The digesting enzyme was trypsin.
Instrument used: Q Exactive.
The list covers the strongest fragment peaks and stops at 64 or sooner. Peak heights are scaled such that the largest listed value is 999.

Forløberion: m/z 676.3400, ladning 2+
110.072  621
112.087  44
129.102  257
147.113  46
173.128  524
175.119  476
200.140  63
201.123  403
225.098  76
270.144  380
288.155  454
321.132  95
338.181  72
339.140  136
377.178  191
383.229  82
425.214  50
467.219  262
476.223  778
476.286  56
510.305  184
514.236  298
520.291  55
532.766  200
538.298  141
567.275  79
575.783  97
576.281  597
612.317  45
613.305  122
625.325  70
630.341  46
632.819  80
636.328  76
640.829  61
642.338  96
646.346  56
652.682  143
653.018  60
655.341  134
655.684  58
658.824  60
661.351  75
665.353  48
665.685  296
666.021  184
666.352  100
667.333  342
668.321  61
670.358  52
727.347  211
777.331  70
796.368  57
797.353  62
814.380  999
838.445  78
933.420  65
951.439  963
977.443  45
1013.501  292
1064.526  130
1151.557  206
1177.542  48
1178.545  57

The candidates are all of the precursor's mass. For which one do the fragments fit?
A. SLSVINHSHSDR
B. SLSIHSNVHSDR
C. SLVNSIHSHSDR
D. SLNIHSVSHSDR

Candidate B, SLSIHSNVHSDR. Matched b and y fragment ions: 12 for A, 18 for B, 9 for C and 9 for D.

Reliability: 0.99
Annotated peaks: 110.072: immonium H, 112.087: immonium R-NH3, 173.128: a2, 175.119: y1, 201.123: b2, 225.098: internal HS, 270.144: b3-H2O, 288.155: b3, 321.132: internal HSN-H2O, 338.181: internal SIH, 339.140: internal HSN, 377.178: y3, 383.229: b4-H2O, 425.214: internal SIHS, 467.219: y8-H2O^2, 476.223: y8^2, 510.305: a5, 514.236: y4, 520.291: b5-H2O, 532.766: y9^2, 538.298: b5, 567.275: y10-H2O^2, 576.281: y10^2, 613.305: y5, 625.325: b6, 632.819: y11^2, 667.333: precursor-H2O^2, 727.347: y6, 796.368: y7-H2O, 797.353: y7-NH3, 814.380: y7, 838.445: b8, 933.420: y8-H2O, 951.439: y8, 1064.526: y9, 1151.557: y10